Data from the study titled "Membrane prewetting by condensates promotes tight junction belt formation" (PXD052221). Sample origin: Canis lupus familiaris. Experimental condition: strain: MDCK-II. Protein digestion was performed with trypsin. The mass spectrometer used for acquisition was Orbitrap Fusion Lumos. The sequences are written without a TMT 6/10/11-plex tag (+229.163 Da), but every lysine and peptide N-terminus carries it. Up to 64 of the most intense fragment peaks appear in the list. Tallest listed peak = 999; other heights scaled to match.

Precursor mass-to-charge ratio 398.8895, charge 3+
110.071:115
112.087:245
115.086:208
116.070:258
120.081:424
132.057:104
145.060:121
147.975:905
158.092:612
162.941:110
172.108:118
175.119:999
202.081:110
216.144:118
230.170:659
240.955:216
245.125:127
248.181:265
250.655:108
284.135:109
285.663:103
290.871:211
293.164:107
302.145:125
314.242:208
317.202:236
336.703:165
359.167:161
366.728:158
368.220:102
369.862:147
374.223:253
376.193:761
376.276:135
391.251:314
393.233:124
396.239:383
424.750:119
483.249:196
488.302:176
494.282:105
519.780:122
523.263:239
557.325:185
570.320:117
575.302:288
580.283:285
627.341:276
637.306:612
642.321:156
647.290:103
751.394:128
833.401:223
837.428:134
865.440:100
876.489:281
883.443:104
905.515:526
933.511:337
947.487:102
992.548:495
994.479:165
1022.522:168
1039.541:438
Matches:
* RTQGFGGSR | high, 99%
Modifications: only the fixed ones; Precursor error: -0.1 ppm; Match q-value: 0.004; Protein match: Kunitz-type protease inhibitor 1 (SPINT1, A0A8C0TZ26); Position in protein: 146-154; Taxon: Canis lupus; Termini: one end was not made by the enzyme; Order taken from the database: R1-Q3
Identified fragments: y1 175.119; y4 376.193; cleaved tag 230.170; y1-NH3 158.092; a7 905.515; imm. F 120.081; b7 933.511; y6 580.283; b6 876.489; imm. R-NH3 112.087; y5 523.263; b4²⁺ 336.703; y4-NH3 359.167; y2-NH3 245.125; y3-NH3 302.145; internal-GGS 202.081